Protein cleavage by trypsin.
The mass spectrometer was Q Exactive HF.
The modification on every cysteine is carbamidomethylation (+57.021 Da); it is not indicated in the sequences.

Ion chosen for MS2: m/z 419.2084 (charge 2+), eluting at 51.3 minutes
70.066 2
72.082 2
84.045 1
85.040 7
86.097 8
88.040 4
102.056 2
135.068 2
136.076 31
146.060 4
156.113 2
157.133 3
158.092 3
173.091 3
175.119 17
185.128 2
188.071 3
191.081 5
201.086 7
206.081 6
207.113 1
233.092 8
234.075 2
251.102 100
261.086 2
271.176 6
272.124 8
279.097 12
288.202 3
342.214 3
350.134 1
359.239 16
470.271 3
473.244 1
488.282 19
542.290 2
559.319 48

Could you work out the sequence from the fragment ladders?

A precursor at m/z 419.2084 with charge 2+ means a neutral mass of 836.402 Da.

Take water plus a proton (19.018) as the start and read the y series from the C-terminus:
y1 175.119: +156.101 = R
y2 288.202: +113.083 = L/I
y3 359.239: +71.037 = A
y4 488.282: +129.043 = E
y5 559.319: +71.037 = A
Spacing between the final y ion and MH+: 278.09 = a mass that would fit D + Y, or F + M, or M + M(+15.99)

b ions read from the N-terminal end; the starting point is a proton (1.007):
b2 279.097: +278.090 = a mass that would fit D + Y, or F + M, or M + M(+15.99)
b3 350.134: +71.037 = A

The steps fix [gap 278.090]AEALR, where a mass stands for residues that they leave open. Leu and Ile weigh the same, so both are written L.

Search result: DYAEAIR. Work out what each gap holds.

278.090 Da is DY, whose residues add up to 278.090.
Peptide mass: 836.403 Da (calculated).

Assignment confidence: 0.99
Fragment annotation:
84.045 → E-H2O immonium
86.097 → L/I immonium
88.040 → a1
102.056 → E immonium
136.076 → Y immonium
157.133 → internal AI-CO
158.092 → y1-NH3
173.091 → internal AE-CO
175.119 → y1
185.128 → internal AI
201.086 → internal AE
251.102 → a2
261.086 → b2-H2O
271.176 → y2-NH3
272.124 → internal AEA
279.097 → b2
288.202 → y2
342.214 → y3-NH3
350.134 → b3
359.239 → y3
470.271 → y4-H2O
488.282 → y4
542.290 → y5-NH3
559.319 → y5